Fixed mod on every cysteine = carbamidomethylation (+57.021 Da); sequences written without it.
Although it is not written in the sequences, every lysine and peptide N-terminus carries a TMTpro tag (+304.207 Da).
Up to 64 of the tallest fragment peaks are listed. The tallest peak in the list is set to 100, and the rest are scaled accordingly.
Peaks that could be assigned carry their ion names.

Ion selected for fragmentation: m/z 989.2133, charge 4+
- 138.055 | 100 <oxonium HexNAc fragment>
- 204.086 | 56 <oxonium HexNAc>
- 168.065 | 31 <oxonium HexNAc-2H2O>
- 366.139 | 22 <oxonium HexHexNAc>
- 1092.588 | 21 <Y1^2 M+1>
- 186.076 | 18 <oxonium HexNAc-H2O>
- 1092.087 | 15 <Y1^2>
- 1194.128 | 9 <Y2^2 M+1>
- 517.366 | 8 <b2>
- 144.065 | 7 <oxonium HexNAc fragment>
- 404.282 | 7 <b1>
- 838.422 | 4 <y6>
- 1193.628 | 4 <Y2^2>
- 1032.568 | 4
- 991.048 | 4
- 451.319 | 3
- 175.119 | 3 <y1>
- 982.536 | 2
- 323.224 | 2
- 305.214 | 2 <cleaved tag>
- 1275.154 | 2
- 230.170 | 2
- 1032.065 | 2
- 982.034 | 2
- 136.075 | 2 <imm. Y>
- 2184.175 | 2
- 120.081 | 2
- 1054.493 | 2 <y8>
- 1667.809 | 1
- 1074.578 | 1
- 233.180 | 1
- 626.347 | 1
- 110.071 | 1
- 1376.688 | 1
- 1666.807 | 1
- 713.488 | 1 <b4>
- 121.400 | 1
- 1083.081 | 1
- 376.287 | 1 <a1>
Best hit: VLPVNVTDYCQLVR, glycosylated (about 1972 Da of glycan, composition uncertain), taking the precursor as the M+2 isotope peak - fairly high, 90%
Precursor neutral mass: 3952.824 Da

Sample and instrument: Organism(s): Homo sapiens. Proteolysis was carried out with trypsin. Instrument: Orbitrap Exploris 480, HCD.